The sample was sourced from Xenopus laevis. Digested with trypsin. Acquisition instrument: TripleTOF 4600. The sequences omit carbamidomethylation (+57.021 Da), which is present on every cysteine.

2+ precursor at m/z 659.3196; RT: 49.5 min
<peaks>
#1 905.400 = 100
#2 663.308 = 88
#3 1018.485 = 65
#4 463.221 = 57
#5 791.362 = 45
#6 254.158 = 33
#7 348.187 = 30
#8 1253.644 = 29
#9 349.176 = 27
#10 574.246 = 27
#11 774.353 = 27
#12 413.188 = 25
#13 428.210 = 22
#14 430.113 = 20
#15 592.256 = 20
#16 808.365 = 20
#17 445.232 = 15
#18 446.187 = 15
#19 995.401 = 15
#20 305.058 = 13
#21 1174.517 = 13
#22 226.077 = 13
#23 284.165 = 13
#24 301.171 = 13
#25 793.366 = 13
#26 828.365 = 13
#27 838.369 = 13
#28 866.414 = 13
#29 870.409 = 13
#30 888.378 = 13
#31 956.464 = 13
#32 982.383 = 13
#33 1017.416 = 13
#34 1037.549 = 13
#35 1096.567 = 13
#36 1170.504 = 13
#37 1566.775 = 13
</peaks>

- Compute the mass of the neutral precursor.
  Using (m/z − 1.00728) × 2, the mass is 1316.625 Da.

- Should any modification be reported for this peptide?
  No modification to report.

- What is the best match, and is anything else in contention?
  1. EGILNQAEDNSK - 0.99

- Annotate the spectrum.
  y3 at 348.187; y4-NH3 at 446.187; y4 at 463.221; y5-H2O at 574.246; y5 at 592.256; y6 at 663.308; y7 at 791.362; y8-NH3 at 888.378; y8 at 905.400; y9 at 1018.485